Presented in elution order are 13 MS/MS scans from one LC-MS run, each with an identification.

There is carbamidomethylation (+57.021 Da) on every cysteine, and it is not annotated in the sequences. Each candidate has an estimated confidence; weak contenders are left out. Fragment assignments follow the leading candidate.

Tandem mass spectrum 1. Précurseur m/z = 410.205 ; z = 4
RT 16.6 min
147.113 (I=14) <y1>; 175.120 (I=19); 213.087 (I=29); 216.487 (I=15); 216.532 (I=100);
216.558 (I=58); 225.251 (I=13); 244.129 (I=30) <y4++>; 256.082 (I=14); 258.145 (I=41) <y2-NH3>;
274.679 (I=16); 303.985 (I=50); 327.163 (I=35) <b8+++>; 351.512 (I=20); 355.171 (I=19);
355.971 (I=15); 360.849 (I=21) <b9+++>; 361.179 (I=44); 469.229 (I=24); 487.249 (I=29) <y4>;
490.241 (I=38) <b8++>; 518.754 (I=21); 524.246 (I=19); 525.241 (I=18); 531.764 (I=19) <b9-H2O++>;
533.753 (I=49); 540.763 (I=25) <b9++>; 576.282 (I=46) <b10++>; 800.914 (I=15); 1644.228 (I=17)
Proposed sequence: DRGLEHRDTAPDQK, 0.90
Monoisotopic mass: 1636.7917 Da

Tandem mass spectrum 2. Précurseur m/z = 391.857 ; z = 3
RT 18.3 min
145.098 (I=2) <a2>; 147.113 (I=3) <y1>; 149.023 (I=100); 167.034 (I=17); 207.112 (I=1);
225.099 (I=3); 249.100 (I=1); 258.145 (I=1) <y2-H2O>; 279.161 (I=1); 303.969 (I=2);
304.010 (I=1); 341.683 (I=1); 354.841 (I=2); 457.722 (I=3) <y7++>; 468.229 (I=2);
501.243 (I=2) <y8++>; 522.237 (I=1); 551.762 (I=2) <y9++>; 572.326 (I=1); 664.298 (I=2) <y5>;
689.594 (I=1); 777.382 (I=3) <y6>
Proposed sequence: ATSHICEVEK, 0.90
Monoisotopic mass: 1172.5496 Da

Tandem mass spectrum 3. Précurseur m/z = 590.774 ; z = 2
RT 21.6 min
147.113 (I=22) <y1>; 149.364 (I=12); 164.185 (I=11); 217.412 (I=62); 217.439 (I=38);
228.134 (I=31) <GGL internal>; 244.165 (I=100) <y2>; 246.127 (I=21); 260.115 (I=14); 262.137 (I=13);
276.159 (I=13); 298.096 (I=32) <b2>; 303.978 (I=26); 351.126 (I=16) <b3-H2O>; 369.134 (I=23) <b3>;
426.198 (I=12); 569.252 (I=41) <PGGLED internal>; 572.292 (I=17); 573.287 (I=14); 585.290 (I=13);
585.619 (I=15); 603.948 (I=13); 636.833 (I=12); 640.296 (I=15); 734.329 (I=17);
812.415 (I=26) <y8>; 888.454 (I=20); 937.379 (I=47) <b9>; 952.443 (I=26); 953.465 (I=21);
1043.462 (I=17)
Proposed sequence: HCAPGGLEDPK, 0.99
Monoisotopic mass: 1179.5343 Da

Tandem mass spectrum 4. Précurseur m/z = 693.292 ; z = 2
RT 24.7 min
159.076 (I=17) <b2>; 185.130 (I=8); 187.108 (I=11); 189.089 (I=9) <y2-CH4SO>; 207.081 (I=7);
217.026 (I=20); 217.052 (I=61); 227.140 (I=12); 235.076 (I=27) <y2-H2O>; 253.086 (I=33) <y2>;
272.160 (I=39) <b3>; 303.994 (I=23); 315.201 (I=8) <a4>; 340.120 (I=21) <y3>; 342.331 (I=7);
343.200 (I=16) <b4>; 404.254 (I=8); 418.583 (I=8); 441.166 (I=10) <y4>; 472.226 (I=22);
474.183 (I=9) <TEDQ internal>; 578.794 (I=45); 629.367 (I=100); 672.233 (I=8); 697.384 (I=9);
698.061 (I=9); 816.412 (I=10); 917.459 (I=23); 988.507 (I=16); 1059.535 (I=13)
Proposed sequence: SALATEDQETSM[+15.9949]S, 0.99
Monoisotopic mass: 1384.5664 Da

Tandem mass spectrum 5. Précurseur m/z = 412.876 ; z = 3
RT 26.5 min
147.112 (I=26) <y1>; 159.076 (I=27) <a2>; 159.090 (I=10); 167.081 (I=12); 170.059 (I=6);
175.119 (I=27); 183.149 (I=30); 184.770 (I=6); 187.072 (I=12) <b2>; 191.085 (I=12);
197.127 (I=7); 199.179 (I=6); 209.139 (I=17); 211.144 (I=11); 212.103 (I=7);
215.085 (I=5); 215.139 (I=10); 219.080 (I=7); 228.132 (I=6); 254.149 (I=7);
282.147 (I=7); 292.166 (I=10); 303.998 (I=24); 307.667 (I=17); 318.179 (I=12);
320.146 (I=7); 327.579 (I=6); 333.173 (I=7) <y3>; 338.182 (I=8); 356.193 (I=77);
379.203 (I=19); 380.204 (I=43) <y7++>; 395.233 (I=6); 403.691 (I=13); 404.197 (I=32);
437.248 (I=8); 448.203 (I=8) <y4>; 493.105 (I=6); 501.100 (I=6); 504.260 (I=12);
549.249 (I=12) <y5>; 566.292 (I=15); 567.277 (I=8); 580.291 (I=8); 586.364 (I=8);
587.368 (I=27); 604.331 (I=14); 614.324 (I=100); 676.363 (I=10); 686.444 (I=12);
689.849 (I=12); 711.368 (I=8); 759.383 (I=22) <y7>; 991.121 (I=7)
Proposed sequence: DAYKPITDADK, 0.99
Monoisotopic mass: 1235.6034 Da

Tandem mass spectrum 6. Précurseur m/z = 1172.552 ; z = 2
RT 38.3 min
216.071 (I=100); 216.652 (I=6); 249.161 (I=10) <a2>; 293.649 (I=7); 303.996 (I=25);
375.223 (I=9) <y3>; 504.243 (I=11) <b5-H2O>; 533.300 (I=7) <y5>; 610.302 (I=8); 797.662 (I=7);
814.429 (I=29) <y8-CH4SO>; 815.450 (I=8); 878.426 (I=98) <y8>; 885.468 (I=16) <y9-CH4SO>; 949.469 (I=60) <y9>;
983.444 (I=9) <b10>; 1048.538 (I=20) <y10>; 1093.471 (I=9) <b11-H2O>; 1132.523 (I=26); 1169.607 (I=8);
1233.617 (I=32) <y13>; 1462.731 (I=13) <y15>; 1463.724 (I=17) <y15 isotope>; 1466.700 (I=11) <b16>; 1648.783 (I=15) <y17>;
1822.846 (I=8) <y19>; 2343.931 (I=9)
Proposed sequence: YLSSASSGETQGGAVAPM[+15.9949]TGTVEK, 0.90
Monoisotopic mass: 2343.0900 Da

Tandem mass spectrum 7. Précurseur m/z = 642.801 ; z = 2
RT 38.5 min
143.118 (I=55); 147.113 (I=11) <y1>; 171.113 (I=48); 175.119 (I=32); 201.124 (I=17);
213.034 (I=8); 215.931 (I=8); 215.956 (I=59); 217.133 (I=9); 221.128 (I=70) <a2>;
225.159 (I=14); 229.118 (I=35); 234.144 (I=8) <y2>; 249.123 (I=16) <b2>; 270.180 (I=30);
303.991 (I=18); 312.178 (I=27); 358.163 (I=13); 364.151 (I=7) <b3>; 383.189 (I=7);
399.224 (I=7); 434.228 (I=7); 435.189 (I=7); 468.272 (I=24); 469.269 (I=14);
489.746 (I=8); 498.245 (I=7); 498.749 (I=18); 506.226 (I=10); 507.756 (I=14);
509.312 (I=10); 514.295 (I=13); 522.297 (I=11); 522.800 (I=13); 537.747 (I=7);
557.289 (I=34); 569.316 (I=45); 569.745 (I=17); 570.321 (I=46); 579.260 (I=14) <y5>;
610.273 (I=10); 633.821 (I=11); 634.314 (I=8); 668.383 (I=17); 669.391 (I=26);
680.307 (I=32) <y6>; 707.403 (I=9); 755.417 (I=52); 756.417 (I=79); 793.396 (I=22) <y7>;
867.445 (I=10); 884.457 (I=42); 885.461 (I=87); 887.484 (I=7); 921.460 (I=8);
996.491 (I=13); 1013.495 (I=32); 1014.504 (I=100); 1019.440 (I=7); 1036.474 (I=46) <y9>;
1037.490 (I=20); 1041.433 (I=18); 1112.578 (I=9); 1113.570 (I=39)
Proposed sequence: TFDQLTSEESK, 0.99
Monoisotopic mass: 1283.5881 Da
Probably mixed in: GIVEESVTGVHR (2+), giving b2 171.113, y1 175.119, b3 270.180, y2 312.178, b4 399.224, y5 569.316, y6 668.383, y7 755.417, y8 884.457, y9 1013.495

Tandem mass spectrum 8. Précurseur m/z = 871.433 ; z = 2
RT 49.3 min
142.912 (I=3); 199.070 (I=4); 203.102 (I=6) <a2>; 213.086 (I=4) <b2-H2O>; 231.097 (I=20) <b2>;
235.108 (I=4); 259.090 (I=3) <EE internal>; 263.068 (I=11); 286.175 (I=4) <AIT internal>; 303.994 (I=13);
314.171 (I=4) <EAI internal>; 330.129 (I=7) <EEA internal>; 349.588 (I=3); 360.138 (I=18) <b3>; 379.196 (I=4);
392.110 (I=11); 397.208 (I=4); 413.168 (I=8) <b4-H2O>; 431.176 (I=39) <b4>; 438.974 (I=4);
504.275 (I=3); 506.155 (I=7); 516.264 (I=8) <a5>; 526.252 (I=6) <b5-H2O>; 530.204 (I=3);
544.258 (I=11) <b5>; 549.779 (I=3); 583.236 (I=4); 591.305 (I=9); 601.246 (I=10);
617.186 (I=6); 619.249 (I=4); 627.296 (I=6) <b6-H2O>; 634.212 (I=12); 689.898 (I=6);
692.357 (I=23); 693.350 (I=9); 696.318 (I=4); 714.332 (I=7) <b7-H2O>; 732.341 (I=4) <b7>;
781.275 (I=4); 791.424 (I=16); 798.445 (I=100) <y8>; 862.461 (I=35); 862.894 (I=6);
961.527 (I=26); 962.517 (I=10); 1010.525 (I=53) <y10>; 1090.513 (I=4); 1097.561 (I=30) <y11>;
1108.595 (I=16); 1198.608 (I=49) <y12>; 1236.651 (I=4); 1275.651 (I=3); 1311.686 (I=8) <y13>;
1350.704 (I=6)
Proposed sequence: TEEAITSPDPGPGTLTR, 0.90
Monoisotopic mass: 1740.8530 Da

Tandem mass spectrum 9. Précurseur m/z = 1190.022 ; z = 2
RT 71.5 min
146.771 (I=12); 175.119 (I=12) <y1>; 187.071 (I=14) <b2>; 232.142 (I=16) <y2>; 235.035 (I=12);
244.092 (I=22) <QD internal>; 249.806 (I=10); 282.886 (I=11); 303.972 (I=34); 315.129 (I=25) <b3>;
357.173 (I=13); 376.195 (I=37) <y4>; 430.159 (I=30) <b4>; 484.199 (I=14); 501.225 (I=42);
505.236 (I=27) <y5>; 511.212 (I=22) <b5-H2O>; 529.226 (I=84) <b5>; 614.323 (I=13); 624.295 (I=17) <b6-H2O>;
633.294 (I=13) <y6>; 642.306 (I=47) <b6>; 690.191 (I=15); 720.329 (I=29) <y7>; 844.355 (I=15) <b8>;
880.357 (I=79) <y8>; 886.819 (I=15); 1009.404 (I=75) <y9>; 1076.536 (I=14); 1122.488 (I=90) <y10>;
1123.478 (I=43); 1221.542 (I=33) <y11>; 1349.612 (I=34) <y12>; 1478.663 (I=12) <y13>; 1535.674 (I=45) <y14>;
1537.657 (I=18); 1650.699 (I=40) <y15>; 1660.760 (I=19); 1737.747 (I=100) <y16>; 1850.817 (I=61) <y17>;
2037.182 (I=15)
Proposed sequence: GEQDVISDGEQVLECSQEGSGR, 0.99
Monoisotopic mass: 2378.0292 Da

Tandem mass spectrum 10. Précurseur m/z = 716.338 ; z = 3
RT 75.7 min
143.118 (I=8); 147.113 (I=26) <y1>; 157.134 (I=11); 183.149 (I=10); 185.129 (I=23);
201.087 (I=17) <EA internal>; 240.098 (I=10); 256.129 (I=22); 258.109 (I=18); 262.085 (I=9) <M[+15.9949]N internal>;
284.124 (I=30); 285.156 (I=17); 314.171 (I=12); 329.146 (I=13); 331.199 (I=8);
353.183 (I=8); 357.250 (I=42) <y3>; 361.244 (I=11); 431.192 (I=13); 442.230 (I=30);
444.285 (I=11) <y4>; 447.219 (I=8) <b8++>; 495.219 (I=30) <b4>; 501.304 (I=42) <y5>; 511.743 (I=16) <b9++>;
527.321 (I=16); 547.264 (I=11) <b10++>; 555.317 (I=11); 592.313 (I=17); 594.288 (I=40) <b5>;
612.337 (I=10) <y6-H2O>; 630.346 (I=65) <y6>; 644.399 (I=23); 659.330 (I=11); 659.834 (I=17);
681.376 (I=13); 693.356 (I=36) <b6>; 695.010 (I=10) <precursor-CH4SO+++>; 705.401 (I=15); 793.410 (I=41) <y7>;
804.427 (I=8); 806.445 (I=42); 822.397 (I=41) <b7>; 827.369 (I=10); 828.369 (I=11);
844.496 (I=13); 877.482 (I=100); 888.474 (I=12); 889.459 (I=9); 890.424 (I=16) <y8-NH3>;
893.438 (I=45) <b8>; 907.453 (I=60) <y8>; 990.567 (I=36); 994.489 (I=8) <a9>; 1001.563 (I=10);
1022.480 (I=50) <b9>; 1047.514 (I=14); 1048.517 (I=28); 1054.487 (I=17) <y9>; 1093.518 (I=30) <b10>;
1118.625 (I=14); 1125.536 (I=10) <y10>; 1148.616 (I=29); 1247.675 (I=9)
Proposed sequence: DELHVVEAEAM[+15.9949]NYEGSPIK, 0.99
Monoisotopic mass: 2145.9889 Da
Probably mixed in: LAEQIATLCATLK (2+), giving b2 185.129, b3 314.171, y3 361.244, b4 442.230, b5 555.317, y5 592.313, y6 705.401, y7 806.445, y8 877.482, y9 990.567, y10 1118.625, y11 1247.675

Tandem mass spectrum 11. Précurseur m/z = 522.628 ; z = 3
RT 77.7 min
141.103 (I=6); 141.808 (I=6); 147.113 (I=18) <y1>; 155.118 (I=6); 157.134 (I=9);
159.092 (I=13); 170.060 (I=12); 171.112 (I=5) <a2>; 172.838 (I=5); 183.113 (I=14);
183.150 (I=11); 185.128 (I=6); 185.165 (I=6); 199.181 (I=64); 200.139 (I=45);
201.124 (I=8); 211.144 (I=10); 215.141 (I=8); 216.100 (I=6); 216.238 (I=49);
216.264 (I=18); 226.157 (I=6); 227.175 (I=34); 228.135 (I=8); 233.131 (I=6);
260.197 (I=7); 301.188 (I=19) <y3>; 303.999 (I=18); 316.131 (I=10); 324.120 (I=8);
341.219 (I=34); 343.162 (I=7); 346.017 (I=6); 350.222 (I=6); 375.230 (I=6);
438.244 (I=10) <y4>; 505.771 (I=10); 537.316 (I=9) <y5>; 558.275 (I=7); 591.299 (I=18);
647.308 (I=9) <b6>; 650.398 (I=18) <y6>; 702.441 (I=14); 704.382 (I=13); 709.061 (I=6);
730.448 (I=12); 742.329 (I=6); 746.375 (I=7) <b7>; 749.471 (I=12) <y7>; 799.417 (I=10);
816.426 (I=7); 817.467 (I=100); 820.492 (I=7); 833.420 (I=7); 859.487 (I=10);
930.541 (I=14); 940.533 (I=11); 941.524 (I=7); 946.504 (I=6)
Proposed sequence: TPYLGDVAVIVHPGK, 0.90
Monoisotopic mass: 1564.8613 Da

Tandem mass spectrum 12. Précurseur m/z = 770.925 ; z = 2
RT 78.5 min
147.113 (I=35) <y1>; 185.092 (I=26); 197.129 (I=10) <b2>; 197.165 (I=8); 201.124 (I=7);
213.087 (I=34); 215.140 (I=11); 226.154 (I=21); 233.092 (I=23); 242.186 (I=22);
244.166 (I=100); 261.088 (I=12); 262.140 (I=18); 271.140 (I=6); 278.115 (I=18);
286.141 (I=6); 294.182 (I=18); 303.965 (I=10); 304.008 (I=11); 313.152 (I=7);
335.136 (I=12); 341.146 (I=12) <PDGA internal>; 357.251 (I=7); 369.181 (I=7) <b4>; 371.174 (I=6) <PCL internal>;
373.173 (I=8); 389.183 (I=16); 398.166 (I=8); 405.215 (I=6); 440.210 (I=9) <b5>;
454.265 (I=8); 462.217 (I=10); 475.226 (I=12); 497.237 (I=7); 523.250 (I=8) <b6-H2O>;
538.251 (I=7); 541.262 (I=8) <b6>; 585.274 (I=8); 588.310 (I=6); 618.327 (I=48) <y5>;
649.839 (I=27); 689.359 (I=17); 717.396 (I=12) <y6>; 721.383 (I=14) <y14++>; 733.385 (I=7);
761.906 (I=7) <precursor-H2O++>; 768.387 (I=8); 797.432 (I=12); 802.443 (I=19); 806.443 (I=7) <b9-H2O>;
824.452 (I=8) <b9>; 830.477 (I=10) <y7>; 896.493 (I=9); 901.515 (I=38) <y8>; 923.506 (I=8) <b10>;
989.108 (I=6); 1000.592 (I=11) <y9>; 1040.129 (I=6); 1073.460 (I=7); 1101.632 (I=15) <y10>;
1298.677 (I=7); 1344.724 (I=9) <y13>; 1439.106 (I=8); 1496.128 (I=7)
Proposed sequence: VPDGATVALVPCLTK, 0.99
Monoisotopic mass: 1539.8331 Da

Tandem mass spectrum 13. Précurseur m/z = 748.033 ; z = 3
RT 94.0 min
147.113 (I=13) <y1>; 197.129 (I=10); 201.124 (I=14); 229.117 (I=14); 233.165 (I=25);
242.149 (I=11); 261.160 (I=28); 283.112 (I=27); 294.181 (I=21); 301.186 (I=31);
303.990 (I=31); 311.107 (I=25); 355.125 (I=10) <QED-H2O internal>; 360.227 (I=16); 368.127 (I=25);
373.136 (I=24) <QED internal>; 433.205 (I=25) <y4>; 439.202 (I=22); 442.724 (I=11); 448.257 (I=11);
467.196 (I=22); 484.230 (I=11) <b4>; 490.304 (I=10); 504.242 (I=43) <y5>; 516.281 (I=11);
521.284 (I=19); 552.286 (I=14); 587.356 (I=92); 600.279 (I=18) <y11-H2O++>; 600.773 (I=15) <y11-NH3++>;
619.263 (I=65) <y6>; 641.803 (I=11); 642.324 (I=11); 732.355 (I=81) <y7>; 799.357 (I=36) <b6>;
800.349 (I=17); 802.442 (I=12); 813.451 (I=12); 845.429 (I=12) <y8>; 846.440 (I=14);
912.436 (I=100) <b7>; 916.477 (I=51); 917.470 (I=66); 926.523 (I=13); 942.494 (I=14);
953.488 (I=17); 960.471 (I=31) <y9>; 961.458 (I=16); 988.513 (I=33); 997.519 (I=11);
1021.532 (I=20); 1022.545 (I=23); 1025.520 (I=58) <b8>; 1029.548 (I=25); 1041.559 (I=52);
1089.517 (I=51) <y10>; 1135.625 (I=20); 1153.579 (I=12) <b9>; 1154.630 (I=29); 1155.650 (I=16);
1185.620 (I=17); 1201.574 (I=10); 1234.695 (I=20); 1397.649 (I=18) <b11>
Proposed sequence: AFQHWELIQEDILDAGNDK, 0.99
Monoisotopic mass: 2241.0702 Da
Probably mixed in: M[+15.9949]YGVLPWNAFPGK (2+), giving y3 301.186, b2 311.107, b3 368.127, y4 448.257, b4 467.196, y9 1029.548

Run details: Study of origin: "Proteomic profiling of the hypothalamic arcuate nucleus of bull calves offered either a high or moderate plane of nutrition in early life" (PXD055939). Biological source: Bos taurus. Sample details: material: hypothalamic arcuate nucleus. Enzyme: trypsin. Recorded with HCD fragmentation (instrument: Q Exactive HF).